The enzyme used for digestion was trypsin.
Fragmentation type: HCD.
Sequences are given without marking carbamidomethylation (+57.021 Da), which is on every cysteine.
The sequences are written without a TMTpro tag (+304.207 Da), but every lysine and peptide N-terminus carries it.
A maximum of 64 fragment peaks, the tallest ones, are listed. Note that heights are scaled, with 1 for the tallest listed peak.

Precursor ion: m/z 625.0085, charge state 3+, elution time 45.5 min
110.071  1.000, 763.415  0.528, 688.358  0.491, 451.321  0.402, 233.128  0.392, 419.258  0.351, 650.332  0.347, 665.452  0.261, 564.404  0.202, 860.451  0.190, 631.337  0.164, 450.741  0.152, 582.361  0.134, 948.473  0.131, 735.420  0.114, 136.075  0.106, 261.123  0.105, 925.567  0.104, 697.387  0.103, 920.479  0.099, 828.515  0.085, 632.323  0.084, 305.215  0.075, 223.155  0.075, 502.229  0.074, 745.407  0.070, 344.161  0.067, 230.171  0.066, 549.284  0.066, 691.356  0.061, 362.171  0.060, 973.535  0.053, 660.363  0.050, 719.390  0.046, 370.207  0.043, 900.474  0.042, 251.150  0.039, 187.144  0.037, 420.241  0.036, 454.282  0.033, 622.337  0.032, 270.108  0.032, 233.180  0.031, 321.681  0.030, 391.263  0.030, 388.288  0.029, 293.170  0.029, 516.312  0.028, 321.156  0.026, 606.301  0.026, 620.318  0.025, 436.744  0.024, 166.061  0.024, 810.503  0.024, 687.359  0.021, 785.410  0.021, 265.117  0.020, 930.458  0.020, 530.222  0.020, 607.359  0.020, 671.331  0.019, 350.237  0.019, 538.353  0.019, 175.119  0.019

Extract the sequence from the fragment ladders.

The neutral mass of the precursor (m/z 625.0085, 3+) is 1872.004 Da.

y ladder, starting at 19.018 for water plus a proton, read from the C-terminus:
y1 451.321: +432.303 = K(+304.21)
y2 582.361: +131.040 = M
y3 697.387: +115.026 = D
y4 860.451: +163.064 = Y
y5 973.535: +113.084 = L/I
From the final y ion to the whole peptide (MH+): 899.48 = an unassigned stretch

b ladder (N-terminus first), start = proton (1.007):
b1 420.241: +419.234 = D with the terminal +304.21
b2 549.284: +129.043 = E
b3 650.332: +101.048 = T
b4 763.415: +113.083 = L/I
b5 900.474: +137.059 = H

The matching sequence is DETIHIYDMK, which has a calculated mass of 1871.995 Da. The ladders do not distinguish L from I.

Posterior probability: 0.99
Peak identities: 110.071 immonium H, 136.075 immonium Y, 223.155 internal IH-28, 251.150 internal IH, 305.215 whole tag, 420.241 b(1), 450.741 b(5)(2+), 451.321 y(1), 549.284 b(2), 582.361 y(2), 622.337 a(3), 632.323 b(3)-18, 650.332 b(3), 697.387 y(3), 735.420 a(4), 745.407 b(4)-18, 763.415 b(4), 860.451 y(4), 900.474 b(5), 973.535 y(5)